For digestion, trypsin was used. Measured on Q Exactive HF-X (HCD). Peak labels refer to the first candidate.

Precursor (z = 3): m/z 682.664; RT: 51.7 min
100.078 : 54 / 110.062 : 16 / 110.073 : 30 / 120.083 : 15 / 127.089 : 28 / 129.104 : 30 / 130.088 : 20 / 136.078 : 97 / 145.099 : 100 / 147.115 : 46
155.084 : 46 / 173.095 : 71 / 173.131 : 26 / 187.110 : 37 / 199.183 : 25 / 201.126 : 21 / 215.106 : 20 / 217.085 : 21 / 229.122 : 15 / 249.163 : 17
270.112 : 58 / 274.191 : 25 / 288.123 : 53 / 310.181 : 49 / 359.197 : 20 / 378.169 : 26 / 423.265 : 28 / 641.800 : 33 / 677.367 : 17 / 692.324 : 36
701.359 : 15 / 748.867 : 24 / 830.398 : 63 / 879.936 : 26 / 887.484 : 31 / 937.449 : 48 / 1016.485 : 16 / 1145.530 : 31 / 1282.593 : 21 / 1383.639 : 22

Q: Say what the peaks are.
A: 147.115 y1 +K | 310.181 y2 +Y | 423.265 y3 +L | 701.359 y5 +YD | 1016.485 y7 +EW | 1145.530 y8 +E | 1282.593 y9 +H | 641.800 y9^2 | 1383.639 y10 +T | 692.324 y10^2 | 748.867 y11^2 +L | 830.398 y12^2 +Y | 879.936 y13^2 +V | 937.449 y14^2 +D | 173.095 b2 +AT | 288.123 b3 +D | 129.104 y1-H2O | 130.088 y1-NH3 | 155.084 b2-H2O | 270.112 b3-H2O | 145.099 a2 | 187.110 internal DV-CO | 201.126 internal DL-CO | 215.106 internal DV | 217.085 internal TD | 229.122 internal DL | 378.169 internal DVY | 110.073 immonium H | 136.078 immonium Y

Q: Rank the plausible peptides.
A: ATDVYLTHEEWYDLYK
ID confidence: 0.99

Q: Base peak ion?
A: mz=145.099; ion=a2; description=the first 2 residues (AT), charge 1+, minus CO

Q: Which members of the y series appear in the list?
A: y1, y2, y3, y5, y7, y8, y9, y10, y11, y12, y13 and y14.